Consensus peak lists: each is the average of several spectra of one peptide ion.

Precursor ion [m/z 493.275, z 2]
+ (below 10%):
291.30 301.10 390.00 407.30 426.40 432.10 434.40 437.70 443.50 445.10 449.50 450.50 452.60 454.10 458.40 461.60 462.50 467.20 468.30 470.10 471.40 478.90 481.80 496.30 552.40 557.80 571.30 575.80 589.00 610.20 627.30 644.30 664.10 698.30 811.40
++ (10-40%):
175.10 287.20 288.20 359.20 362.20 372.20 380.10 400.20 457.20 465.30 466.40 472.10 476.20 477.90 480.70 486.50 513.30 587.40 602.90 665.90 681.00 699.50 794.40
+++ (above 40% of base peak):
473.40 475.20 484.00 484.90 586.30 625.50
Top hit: DGNLLNAIR [0.99]
Chemical formula: C41H72N14O14 | Organism: Schizosaccharomyces pombe | Order not shown by the fragments: D1-G2
Peak labels:
175.10: y1
287.20: b3
288.20: y2
359.20: y3
372.20: a4
400.20: b4
407.30: y7++
473.40: y4
484.00: precursor-H2O++
496.30: b5-NH3
513.30: b5
586.30: y5
587.40: y5 isotope
610.20: b6-NH3
627.30: b6
698.30: b7
699.50: y6
794.40: b8-NH3
811.40: b8

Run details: Sample species: Schizosaccharomyces pombe. MS2 fragmentation method: CID. Fragment tolerance: 0.5 m/z.